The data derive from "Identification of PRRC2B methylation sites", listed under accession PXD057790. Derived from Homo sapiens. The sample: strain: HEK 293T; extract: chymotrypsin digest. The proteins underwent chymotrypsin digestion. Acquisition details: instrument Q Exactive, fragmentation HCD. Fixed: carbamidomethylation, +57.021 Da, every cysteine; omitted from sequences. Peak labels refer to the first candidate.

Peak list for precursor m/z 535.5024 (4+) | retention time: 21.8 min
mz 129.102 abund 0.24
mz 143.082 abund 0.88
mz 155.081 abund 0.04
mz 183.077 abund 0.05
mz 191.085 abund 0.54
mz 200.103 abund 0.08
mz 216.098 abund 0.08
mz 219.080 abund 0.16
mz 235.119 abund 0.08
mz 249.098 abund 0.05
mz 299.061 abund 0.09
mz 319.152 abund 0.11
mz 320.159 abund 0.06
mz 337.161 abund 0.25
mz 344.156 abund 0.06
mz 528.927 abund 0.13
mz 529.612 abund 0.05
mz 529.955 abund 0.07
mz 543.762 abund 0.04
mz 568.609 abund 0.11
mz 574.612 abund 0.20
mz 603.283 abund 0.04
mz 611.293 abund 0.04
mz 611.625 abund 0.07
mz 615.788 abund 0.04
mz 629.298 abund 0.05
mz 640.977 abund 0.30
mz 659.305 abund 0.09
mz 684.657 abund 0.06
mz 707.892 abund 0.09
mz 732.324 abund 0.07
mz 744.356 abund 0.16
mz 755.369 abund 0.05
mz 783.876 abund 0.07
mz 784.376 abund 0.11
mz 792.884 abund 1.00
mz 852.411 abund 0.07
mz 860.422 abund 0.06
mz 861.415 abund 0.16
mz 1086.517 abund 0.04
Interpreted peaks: 603.28: y(5), 732.32: y(6), 860.42: y(7), 1086.52: y(9), 543.76: y(9)²⁺, 615.79: y(11)²⁺, 659.31: y(12)²⁺, 744.36: y(14)²⁺, 792.88: y(15)²⁺, 528.93: y(15)³⁺, 861.42: y(16)²⁺, 574.61: y(16)³⁺, 640.98: y(18)³⁺, 684.66: y(19)³⁺, 219.08: b(2), 783.88: y(15)-H2O²⁺, 784.38: y(15)-NH3²⁺, 852.41: y(16)-H2O²⁺, 191.09: a(2), 155.08: int. PG, 200.10: int. AQ, 235.12: int. HP, 337.16: int. AQH
Potential peptides:
1) SMAQHPGLSSGPEKERQNEG, 99%
Mods: none; Formula: C86H139N29O33S; Theoretical neutral mass: 2137.9811 Da; Precursor error: -0.3 ppm; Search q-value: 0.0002; Protein match: rRNA methyltransferase 1, mitochondrial (MRM1, Q6IN84); Residues: 334-353; Taxon: Homo sapiens; Order taken from the database: A3-Q4, G7-L8, S10-G11, P12-E13, R16-G20